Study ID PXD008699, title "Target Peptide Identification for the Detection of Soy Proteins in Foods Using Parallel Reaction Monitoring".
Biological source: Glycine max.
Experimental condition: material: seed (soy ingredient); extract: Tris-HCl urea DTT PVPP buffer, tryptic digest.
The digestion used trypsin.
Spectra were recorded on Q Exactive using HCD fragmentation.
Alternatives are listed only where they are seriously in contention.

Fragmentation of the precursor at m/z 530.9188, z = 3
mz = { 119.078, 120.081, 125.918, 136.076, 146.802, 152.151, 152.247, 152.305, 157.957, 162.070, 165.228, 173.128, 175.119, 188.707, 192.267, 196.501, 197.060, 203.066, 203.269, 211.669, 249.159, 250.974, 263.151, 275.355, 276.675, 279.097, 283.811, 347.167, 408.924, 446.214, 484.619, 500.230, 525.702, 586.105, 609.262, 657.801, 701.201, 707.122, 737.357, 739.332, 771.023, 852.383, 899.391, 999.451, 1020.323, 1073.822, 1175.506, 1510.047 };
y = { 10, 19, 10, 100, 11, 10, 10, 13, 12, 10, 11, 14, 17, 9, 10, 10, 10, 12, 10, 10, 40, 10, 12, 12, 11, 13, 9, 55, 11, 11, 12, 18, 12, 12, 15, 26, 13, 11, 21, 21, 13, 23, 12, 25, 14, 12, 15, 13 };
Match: LYDSIFDKFDGDR (confidence 0.99)
Modifications: none
Calculated mass: 1589.7362 Da
Precursor error: -1.0 ppm
Intensity explained: 51%
Bond coverage: 8 of 12
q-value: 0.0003
Peak assignments: y1 = 175.119, y3 = 347.167, y5 = 609.262, y6 = 737.357, y7 = 852.383, y8 = 999.451, y8^2 = 500.230, y11^2 = 657.801, y12^2 = 739.332, a2 = 249.159, int. DS = 203.066, int. YD = 279.097, Imm-F = 120.081, Imm-Y = 136.076